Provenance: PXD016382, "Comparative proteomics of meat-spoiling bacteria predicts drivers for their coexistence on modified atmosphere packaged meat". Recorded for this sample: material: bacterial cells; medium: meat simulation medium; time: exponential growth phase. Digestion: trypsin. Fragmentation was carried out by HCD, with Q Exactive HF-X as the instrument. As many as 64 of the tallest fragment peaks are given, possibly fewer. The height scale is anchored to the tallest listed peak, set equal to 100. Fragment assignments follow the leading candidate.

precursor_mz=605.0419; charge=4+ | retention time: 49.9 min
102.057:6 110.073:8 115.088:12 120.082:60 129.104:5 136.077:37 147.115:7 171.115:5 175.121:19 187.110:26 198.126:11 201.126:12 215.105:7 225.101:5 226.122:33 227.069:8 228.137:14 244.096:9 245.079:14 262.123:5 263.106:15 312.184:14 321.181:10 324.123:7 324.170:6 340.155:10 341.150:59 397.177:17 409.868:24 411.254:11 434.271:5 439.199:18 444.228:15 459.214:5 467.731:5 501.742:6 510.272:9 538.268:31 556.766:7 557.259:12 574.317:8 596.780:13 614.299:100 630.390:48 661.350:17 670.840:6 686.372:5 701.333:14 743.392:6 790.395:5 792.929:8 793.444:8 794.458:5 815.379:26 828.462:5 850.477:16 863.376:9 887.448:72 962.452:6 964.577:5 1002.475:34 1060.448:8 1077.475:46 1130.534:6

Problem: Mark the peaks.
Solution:
- 175.121: y1
- 312.184: y2
- 411.254: y3
- 574.317: y4
- 661.350: y5
- 790.395: y6
- 887.448: y7
- 444.228: y7²⁺
- 1002.475: y8
- 501.742: y8²⁺
- 1130.534: y9
- 614.299: y10²⁺
- 409.868: y10³⁺
- 670.840: y11²⁺
- 215.105: b2
- 439.199: b4
- 538.268: b5
- 701.333: b6
- 815.379: b7
- 962.452: b8
- 1077.475: b9
- 556.766: y9-H2O²⁺
- 557.259: y9-NH3²⁺
- 1060.448: b9-NH3
- 187.110: a2
- 510.272: a5
- 198.126: internal-PQ-CO
- 225.101: internal-SH
- 226.122: internal-PQ
- 244.096: internal-QD
- 262.123: internal-NF
- 263.106: internal-FD
- 324.170: internal-VSH
- 341.150: internal-PQD
- 102.057: immonium E
- 110.073: immonium H
- 120.082: immonium F
- 136.077: immonium Y

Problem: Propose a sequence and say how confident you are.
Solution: DVSHVYNFDIPQDPESYVHR (confident, 99%)

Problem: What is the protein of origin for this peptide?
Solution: DEAD-box ATP-dependent RNA helicase CshA (cshA, A0AB35FXF3, Leuconostoc gelidum), residues 307 to 326; the same sequence is also encoded elsewhere (other genes: 1).

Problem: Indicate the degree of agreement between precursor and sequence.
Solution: The error is +12.4 ppm relative to the theoretical m/z of 605.0344.

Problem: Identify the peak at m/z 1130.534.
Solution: m/z 1130.534: y9, the last 9 residues (QDPESYVHR), charge 1+.